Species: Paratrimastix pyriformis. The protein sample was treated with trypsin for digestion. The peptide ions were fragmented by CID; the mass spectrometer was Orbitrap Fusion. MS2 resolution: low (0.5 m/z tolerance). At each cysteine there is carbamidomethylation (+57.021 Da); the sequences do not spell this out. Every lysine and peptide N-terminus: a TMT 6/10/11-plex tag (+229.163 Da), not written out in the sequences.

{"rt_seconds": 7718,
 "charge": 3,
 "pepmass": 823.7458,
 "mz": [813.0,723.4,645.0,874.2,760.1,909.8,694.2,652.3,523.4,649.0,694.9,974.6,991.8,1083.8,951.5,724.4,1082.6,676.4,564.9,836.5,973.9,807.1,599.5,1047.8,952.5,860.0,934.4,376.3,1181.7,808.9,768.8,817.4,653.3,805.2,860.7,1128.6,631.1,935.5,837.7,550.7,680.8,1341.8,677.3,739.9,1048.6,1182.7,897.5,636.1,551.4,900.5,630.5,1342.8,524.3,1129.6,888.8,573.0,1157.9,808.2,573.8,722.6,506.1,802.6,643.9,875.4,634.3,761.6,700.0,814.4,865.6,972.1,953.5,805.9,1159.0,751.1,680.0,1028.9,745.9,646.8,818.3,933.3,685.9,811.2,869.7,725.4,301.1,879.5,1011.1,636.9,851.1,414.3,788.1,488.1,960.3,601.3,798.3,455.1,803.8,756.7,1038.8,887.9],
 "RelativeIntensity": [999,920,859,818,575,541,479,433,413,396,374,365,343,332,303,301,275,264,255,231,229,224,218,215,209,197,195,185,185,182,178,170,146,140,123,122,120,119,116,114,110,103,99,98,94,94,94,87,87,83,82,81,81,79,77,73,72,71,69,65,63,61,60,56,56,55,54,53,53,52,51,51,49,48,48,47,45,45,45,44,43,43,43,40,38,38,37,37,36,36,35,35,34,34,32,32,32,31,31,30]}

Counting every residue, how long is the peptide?
17 amino acid residues.

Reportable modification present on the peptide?
No, there is none to report.

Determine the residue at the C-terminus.
K, lysine.

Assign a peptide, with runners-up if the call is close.
  ALFDEEGHCVMDIAEFK 0.99

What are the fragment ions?
mz,ion
723.4,y4
645.0,b9^2+
874.2,b13^2+
760.1,b11^2+
909.8,b14^2+
694.2,b10^2+
652.3,y3
523.4,y2
951.5,y6
724.4,y4 13C
1082.6,y7
676.4,b4
564.9,b8^2+
836.5,y5
973.9,b15^2+
1047.8,b16^2+
952.5,y6 13C
934.4,b6
376.3,y1
1181.7,y8
768.8,y11^2+
817.4,b12^2+
653.3,y3 13C
1128.6,b8
935.5,b6 13C
837.7,y5 13C
1341.8,y9
677.3,b4 13C
739.9,y10^2+
1182.7,y8 13C
897.5,y13^2+
900.5,b14-H2O^2+
1342.8,y9 13C
524.3,y2 13C
1129.6,b8 13C
634.3,y3-H2O
414.3,b2